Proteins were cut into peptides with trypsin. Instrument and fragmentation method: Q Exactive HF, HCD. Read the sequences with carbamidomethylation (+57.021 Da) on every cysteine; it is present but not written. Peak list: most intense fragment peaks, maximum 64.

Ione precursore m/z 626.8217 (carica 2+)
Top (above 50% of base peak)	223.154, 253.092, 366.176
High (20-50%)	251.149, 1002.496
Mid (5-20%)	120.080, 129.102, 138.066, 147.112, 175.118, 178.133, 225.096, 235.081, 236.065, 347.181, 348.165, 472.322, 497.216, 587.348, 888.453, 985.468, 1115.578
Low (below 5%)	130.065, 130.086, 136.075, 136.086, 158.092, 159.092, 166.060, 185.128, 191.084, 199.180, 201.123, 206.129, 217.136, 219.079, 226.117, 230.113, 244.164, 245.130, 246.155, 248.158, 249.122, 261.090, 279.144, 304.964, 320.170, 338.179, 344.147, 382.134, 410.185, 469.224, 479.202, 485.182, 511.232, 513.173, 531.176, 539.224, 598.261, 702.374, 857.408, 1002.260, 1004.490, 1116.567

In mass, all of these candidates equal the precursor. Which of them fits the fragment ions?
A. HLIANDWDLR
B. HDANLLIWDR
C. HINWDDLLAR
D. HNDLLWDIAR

C
Tally of matched b and y ions: 4 for A, 3 for B, 9 for C and 3 for D.

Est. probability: 99%
Assignments: 175.118 [y1] | 246.155 [y2] | 472.322 [y4] | 587.348 [y5] | 702.374 [y6] | 888.453 [y7] | 1002.496 [y8] | 1115.578 [y9] | 251.149 [b2] | 158.092 [y1-17] | 985.468 [y8-17] | 347.181 [b3-18] | 348.165 [b3-17] | 223.154 [a2] | 159.092 [imm(W)]